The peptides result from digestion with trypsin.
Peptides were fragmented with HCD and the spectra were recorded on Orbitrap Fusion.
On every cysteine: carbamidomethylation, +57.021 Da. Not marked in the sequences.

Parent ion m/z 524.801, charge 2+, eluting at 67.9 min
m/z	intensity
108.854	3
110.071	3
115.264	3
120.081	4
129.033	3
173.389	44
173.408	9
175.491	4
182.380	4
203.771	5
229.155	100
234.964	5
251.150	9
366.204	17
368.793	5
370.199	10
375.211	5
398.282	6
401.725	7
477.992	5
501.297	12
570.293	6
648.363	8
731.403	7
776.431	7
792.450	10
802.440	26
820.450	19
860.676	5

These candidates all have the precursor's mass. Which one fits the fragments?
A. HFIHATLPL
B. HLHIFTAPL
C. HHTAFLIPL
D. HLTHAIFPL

B, namely HLHIFTAPL.

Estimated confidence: near certain
Ions assigned:
229.155: y_2
251.150: b_2
501.297: b_4
648.363: b_5
375.211: b_6^2
820.450: b_7
370.199: b_3-18
731.403: b_6-18
366.204: b_6-18^2
802.440: b_7-18
401.725: b_7-18^2
792.450: a_7
110.071: H immonium
120.081: F immonium